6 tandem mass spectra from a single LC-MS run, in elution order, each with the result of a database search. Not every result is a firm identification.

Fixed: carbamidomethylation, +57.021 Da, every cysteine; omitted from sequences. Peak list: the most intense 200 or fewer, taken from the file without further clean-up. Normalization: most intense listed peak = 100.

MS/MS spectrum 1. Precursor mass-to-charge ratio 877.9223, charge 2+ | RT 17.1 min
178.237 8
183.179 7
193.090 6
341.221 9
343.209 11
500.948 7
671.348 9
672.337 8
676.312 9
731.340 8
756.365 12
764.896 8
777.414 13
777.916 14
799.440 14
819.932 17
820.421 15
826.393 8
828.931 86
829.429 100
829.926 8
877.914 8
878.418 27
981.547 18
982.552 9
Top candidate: SVRGEAAKLS(ph)PSSEEK (0.90)
Mods: phosphorylation on S10
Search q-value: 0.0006
Assignments: 676.312 y_6+, 343.209 b_3+, 671.348 b_7+, 799.440 b_8+, 981.547 b_10-H3PO4+, 731.340 b_14-H2O++, 828.931 prec-H3PO4++, 877.914 prec++, 829.429 prec-H3PO4++ M+1, 829.926 prec-H3PO4++ M+2, 982.552 b_10-H3PO4+ M+1

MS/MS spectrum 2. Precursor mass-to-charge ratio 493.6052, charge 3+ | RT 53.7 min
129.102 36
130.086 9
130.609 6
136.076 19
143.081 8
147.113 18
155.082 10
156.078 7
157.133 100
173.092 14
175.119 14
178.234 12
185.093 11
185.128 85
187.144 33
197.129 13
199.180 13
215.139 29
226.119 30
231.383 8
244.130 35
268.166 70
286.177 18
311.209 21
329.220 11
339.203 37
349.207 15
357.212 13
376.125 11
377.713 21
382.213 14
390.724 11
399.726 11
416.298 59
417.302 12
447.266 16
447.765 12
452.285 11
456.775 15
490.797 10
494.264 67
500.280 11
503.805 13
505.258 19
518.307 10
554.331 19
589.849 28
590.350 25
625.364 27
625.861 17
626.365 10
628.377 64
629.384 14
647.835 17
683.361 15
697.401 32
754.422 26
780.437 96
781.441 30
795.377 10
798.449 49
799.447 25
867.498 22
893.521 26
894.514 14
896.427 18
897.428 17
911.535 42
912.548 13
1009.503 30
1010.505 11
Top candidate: IAATILTS(ph)PDLRK (0.98)
Mods: phosphorylation on S8
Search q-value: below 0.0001
Assignments: 147.113 y_1+, 416.298 y_3+, 628.377 y_5+, 795.377 y_6+, 896.427 y_7+, 1009.503 y_8+, 505.258 y_8++, 647.835 y_11++, 683.361 y_12++, 185.128 b_2+, 357.212 b_4+, 129.102 y_1-H2O+, 130.086 y_1-NH3+, 697.401 y_6-H3PO4+, 349.207 y_6-H3PO4++, 798.449 y_7-H3PO4+, 399.726 y_7-H3PO4++, 911.535 y_8-H3PO4+, 339.203 b_4-H2O+, 452.285 b_5-H2O+, 157.133 a_2+, 329.220 a_4+, 143.081 internal AA, 155.082 internal AT-H2O, 173.092 internal AT, 187.144 internal TI-CO, 197.129 internal TI-H2O, 215.139 internal TI, 226.119 internal AAT-H2O, 244.130 internal AAT, 268.166 internal ATI-H2O, 286.177 internal ATI, 417.302 y_3+ M+1, 629.384 y_5+ M+1, 799.447 y_7-H3PO4+ M+1, 897.428 y_7+ M+1, 1010.505 y_8+ M+1

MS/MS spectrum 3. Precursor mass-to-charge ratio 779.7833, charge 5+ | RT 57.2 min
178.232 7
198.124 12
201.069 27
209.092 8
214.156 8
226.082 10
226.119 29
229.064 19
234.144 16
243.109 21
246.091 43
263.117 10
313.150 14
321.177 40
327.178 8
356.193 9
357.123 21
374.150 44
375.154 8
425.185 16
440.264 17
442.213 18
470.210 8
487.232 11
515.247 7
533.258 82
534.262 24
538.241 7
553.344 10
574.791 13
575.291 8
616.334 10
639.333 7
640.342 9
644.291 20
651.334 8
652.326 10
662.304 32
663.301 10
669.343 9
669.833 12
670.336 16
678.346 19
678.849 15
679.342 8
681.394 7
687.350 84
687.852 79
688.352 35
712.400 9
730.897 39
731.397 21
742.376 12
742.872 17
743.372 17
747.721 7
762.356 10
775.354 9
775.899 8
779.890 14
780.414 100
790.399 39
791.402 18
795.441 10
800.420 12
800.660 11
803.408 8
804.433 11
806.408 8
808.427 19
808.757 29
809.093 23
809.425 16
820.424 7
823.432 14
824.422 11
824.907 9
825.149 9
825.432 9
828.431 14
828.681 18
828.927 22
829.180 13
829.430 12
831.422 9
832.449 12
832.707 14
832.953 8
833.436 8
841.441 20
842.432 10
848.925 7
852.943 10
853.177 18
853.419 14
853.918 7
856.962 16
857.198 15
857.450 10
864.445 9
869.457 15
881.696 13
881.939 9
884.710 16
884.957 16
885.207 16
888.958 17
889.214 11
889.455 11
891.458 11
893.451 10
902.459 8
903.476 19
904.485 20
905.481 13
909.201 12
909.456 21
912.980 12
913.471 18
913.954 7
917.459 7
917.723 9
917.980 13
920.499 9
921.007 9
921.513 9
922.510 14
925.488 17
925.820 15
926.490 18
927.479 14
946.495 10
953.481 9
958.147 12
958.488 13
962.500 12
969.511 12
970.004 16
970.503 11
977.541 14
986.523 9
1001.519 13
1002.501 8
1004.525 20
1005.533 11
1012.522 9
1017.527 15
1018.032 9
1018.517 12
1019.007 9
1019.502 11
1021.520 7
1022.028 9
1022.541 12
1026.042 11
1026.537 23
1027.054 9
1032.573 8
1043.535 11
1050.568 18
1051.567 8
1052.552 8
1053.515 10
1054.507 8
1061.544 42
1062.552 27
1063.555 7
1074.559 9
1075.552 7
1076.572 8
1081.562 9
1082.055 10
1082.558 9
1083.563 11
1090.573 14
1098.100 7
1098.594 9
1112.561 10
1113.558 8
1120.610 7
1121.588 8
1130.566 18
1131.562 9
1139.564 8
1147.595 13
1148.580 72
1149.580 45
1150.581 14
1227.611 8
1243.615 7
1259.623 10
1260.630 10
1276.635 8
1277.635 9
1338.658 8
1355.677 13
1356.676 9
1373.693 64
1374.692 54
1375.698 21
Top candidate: MNQLLS(ph)RTPALS(ph)PQRPLTTQQPQSGTLKEPDSSK (0.60) or MNQLLS(ph)RTPALSPQRPLT(ph)TQQPQSGTLKEPDSSK (0.10) or MNQLLS(ph)RTPALSPQRPLTT(ph)QQPQSGTLKEPDSSK (0.10) or MNQLLS(ph)RT(ph)PALSPQRPLTTQQPQSGTLKEPDSSK (0.05) or something unlisted (0.15)
The site of the modification is ambiguous.
Assignments (best match): 234.144 y_2+, 321.177 y_3+, 533.258 y_5+, 662.304 y_6+, 790.399 y_7+, 903.476 y_8+, 1004.525 y_9+, 1061.544 y_10+, 1148.580 y_11+, 574.791 y_11++, 1276.635 y_12+, 1373.693 y_13+, 687.350 y_13++, 1021.520 y_19++, 808.427 y_22+++, 1043.535 y_28+++, 246.091 b_2+, 374.150 b_3+, 487.232 b_4+, 515.247 y_5-H2O+, 644.291 y_6-H2O+, 986.523 y_9-H2O+, 1130.566 y_11-H2O+, 1259.623 y_12-NH3+, 1355.677 y_13-H2O+, 678.346 y_13-H2O++, 742.376 y_14-H2O++, 742.872 y_14-NH3++, 806.408 y_15-H2O++, 1012.522 y_19-H2O++, 1090.573 y_20-H2O++, 229.064 b_2-NH3+, 357.123 b_3-NH3+, 470.210 b_4-NH3+, 669.343 b_6-H3PO4+, 926.490 b_8-H3PO4+, 198.124 internal PQ-CO, 226.119 internal PQ, 243.109 internal NQ, 313.150 internal PQS, 356.193 internal NQL, 538.241 internal LS(ph)RT, 375.154 b_3+ M+1, 534.262 y_5+ M+1, 575.291 y_11++ M+1, 663.301 y_6+ M+1, 678.849 y_13-H2O++ M+1, 687.852 y_13++ M+1, 688.352 y_13++ M+2, 743.372 y_14-NH3++ M+1, 791.402 y_7+ M+1, 808.757 y_22+++ M+1, 809.093 y_22+++ M+2, 809.425 y_22+++ M+3, 904.485 y_8+ M+1, 905.481 y_8+ M+2, 1005.533 y_9+ M+1, 1022.028 y_19++ M+1, 1062.552 y_10+ M+1, 1063.555 y_10+ M+2, 1131.562 y_11-H2O+ M+1, 1149.580 y_11+ M+1, 1150.581 y_11+ M+2, 1260.630 y_12-NH3+ M+1, 1277.635 y_12+ M+1, 1356.676 y_13-H2O+ M+1, 1374.692 y_13+ M+1, 1375.698 y_13+ M+2

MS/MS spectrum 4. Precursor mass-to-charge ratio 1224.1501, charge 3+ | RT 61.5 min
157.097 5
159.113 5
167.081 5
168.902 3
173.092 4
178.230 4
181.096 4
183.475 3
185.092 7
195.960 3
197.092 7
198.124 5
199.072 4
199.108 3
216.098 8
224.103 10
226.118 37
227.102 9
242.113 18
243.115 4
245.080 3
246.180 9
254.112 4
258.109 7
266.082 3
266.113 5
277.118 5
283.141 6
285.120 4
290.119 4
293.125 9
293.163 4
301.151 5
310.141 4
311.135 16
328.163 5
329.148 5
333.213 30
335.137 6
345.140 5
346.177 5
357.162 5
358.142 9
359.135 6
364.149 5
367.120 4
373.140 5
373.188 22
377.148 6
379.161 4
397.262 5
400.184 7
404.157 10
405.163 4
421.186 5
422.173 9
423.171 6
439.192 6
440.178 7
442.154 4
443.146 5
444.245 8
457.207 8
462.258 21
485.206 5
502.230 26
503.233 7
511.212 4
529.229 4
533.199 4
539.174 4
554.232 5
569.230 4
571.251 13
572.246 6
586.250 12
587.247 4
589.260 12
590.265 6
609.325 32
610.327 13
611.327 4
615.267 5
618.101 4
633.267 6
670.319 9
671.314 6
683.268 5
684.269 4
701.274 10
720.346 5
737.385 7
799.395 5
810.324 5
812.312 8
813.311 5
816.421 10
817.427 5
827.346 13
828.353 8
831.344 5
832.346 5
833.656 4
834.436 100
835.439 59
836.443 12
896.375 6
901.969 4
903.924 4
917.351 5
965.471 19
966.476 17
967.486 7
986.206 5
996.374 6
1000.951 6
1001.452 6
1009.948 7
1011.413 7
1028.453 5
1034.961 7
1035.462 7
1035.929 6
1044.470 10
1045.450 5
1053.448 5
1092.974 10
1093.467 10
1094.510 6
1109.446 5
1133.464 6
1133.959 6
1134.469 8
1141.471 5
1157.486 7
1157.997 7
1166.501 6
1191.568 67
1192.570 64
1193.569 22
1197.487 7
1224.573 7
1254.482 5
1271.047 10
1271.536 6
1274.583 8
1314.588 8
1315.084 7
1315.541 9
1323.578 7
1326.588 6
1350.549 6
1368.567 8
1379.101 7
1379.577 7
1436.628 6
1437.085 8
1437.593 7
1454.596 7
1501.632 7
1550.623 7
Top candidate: GPSSQEDESGGLEDS(ph)PDRGACST(ph)PEMPQFESVK (0.40) or GPSSQEDESGGLEDS(ph)PDRGACS(ph)TPEMPQFESVK (0.30) or GPSSQEDESGGLEDSPDRGACS(ph)T(ph)PEMPQFESVK (0.20)
The site of the modification is ambiguous.
Assignments (best match): 246.180 y_2+, 333.213 y_3+, 462.258 y_4+, 609.325 y_5+, 737.385 y_6+, 834.436 y_7+, 965.471 y_8+, 1094.510 y_9+, 1191.568 y_10+, 810.324 y_13++, 242.113 b_3+, 329.148 b_4+, 457.207 b_5+, 586.250 b_6+, 701.274 b_7+, 917.351 b_9+, 444.245 y_4-H2O+, 720.346 y_6-NH3+, 816.421 y_7-H2O+, 1092.974 y_19-H3PO4++, 1368.567 y_24-H2O++, 224.103 b_3-H2O+, 311.135 b_4-H2O+, 439.192 b_5-H2O+, 440.178 b_5-NH3+, 569.230 b_6-NH3+, 683.268 b_7-H2O+, 812.312 b_8-H2O+, 301.151 a_4+, 157.097 internal PS-CO, 167.081 internal PS-H2O, 185.092 internal PS, 198.124 internal PQ-CO, 199.108 internal PE-CO, 216.098 internal SQ, 226.118 internal PQ, 227.102 internal PE, 258.109 internal QE, 277.118 internal FE, 345.140 internal SQE, 357.162 internal MPQ, 358.142 internal PEM, 364.149 internal FES, 373.188 internal PQF, 400.184 internal PSSQ, 502.230 internal PQFE, 529.229 internal PSSQE, 589.260 internal PQFES, 243.115 b_3+ M+1, 503.233 internal PQFE M+1, 590.265 internal PQFES M+1, 610.327 y_5+ M+1, 611.327 y_5+ M+2, 813.311 b_8-H2O+ M+1, 817.427 y_7-H2O+ M+1, 835.439 y_7+ M+1, 836.443 y_7+ M+2, 966.476 y_8+ M+1, 967.486 y_8+ M+2, 1093.467 y_19-H3PO4++ M+1, 1192.570 y_10+ M+1, 1193.569 y_10+ M+2

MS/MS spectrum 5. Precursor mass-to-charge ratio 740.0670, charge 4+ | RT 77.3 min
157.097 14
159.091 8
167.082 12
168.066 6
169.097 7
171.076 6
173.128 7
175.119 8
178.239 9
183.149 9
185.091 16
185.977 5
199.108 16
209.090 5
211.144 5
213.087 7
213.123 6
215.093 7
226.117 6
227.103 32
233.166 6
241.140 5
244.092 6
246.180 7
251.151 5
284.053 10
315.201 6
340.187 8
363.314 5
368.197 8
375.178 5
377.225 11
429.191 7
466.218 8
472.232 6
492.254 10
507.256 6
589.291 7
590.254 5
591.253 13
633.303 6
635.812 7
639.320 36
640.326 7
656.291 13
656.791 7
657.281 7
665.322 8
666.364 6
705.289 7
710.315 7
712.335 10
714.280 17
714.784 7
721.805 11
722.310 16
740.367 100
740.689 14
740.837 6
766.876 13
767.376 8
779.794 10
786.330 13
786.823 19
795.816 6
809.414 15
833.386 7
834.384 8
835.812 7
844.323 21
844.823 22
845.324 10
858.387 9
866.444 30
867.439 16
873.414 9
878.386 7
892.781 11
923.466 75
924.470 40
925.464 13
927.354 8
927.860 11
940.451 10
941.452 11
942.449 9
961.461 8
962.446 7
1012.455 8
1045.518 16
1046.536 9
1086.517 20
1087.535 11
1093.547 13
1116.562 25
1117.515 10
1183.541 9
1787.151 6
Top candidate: MKDSENKGASS(ph)PDMEPSYGGGLFDMVK (0.75) or MKDSENKGAS(ph)SPDMEPSYGGGLFDMVK (0.25)
The site of the modification is ambiguous.
Assignments (best match): 246.180 y_2+, 377.225 y_3+, 492.254 y_4+, 639.320 y_5+, 809.414 y_7+, 866.444 y_8+, 923.466 y_9+, 1086.517 y_10+, 635.812 y_12++, 375.178 b_3+, 591.253 b_5+, 705.289 b_6+, 833.386 b_7+, 961.461 b_9+, 714.280 b_13++, 779.794 b_14++, 844.323 b_15++, 368.197 y_6-NH3++, 1117.515 b_11-H3PO4+, 835.812 b_15-NH3++, 927.354 b_17-H2O++, 927.860 b_17-NH3++, 640.326 y_5+ M+1, 714.784 b_13++ M+1, 834.384 b_7+ M+1, 844.823 b_15++ M+1, 845.324 b_15++ M+2, 924.470 y_9+ M+1

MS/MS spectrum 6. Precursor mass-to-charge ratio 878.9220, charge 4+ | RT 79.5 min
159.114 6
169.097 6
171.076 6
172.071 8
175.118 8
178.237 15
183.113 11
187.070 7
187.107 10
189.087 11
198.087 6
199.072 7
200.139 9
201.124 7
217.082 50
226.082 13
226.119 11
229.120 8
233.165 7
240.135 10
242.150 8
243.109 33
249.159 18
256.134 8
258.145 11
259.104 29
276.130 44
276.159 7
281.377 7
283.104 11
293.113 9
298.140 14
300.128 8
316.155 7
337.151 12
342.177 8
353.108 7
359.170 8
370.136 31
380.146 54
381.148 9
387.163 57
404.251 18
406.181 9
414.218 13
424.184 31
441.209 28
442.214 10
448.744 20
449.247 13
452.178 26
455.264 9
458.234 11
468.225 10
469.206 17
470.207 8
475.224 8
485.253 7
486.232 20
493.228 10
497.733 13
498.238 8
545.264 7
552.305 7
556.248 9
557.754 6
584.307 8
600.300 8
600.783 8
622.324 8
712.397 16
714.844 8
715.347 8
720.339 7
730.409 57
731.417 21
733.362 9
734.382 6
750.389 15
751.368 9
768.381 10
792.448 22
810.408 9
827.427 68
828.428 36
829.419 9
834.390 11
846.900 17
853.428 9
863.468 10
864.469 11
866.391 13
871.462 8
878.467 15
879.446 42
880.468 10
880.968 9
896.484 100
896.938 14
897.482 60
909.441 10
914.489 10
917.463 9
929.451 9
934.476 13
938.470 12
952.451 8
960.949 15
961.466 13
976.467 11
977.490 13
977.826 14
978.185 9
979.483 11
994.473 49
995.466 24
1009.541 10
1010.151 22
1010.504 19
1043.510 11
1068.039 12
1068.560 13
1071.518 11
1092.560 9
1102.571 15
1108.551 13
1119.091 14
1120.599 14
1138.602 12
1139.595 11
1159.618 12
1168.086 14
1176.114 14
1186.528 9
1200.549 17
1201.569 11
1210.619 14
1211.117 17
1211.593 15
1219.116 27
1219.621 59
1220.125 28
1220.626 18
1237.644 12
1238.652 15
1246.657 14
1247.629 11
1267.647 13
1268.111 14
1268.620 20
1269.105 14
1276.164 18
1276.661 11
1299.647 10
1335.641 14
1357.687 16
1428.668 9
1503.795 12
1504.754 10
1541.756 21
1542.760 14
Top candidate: SGNQVSEYISNTFLDKQHEVEIPS(ph)PTQKEK (0.90)
Mods: phosphorylation on S24
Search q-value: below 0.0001
Assignments: 276.159 y_2+, 404.251 y_3+, 730.409 y_6+, 994.473 y_8+, 497.733 y_8++, 1335.641 y_11+, 929.451 y_15++, 1043.510 y_17++, 1268.111 y_21++, 259.104 b_3+, 387.163 b_4+, 486.232 b_5+, 258.145 y_2-H2O+, 712.397 y_6-H2O+, 896.484 y_8-H3PO4+, 448.744 y_8-H3PO4++, 545.264 y_9-H2O++, 1138.602 y_10-H3PO4+, 1503.795 y_13-H3PO4+, 1108.551 y_18-NH3++, 1219.116 y_21-H3PO4++, 370.136 b_4-NH3+, 468.225 b_5-H2O+, 469.206 b_5-NH3+, 1299.647 b_23-H2O++, 359.170 a_4+, 458.234 a_5+, 300.128 internal GNQ, 342.177 internal NQV, 380.146 internal SEY, 455.264 internal PTQK, 493.228 internal SEYI, 584.307 internal PTQKE, 381.148 internal SEY M+1, 449.247 y_8-H3PO4++ M+1, 470.207 b_5-NH3+ M+1, 498.238 y_8++ M+1, 731.417 y_6+ M+1, 897.482 y_8-H3PO4+ M+1, 1219.621 y_21-H3PO4++ M+1, 1220.125 y_21-H3PO4++ M+2, 1220.626 y_21-H3PO4++ M+3, 1268.620 y_21++ M+1

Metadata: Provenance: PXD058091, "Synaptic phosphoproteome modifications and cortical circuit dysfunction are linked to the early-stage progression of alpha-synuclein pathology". organism=Mus musculus. Experimental condition: strain: C57; material: sensorimotor cortex homogenate; treatment: alpha-synuclein preformed fibrils; time: 3 months post-injection; extract: phosphopeptide enrichment (PolyMAC). Cleaved with trypsin. Which instrument and fragmentation? Orbitrap Fusion Lumos and HCD.